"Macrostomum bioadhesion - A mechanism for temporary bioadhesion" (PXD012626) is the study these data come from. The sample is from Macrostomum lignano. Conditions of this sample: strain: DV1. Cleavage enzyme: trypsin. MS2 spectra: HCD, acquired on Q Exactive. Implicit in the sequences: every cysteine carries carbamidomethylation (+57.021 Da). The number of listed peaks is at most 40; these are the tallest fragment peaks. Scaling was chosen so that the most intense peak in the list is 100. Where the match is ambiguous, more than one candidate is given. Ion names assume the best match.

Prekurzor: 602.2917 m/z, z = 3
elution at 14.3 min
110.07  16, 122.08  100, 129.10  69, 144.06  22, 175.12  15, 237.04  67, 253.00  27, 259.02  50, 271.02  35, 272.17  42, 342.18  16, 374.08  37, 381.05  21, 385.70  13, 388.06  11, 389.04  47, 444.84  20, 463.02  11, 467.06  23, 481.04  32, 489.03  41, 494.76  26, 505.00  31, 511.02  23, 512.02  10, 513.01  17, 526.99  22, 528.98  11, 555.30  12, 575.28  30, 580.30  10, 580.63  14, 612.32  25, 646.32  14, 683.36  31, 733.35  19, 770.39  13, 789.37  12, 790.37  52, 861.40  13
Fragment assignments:
175.12  y1
272.17  y2
575.28  y5
646.32  y6
733.35  y7
790.37  y8
861.40  y9
555.30  b5
612.32  b6
683.36  b7
342.18  b7 2+
770.39  b8
385.70  b8 2+
Best match: RQQAAGASSSAGSASSEPR, very high
Molecular formula: C69H117N27O30
Mass error: +4.0 ppm
Bond coverage: 11 of 18
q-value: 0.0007